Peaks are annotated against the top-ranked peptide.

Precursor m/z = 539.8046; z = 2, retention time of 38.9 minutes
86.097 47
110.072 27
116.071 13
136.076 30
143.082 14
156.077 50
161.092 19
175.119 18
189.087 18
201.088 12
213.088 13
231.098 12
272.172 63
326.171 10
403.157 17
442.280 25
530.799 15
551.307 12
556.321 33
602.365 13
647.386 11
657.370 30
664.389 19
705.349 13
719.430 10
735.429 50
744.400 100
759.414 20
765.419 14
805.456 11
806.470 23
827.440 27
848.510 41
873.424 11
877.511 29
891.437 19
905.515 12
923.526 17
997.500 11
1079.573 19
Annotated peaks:
y1: 156.077
y5: 551.307
y6: 664.389
y7: 735.429
y8: 848.510
b2: 231.098
b9: 923.526
b2-H2O: 213.088
b3-H2O: 326.171
b9-H2O: 905.515
prec-H2O++: 530.799
imm(L/I): 86.097
imm(H): 110.072
Top hit: ETIAIRPAAH (confidence 0.99)
Mods: none | Formula: C47H79N15O14 | Calculated monoisotopic mass: 1077.5931 Da | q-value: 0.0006 | Neutral mass: 1077.595 Da | Order not fixed by the main ion series: E1-T2, R6-A9

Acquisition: Organism of origin: Homo sapiens. Conditions of this sample: extract: MHC class I immunoprecipitated peptides. Proteolytic digestion was not part of the sample preparation. The mass spectrometer was orbitrap.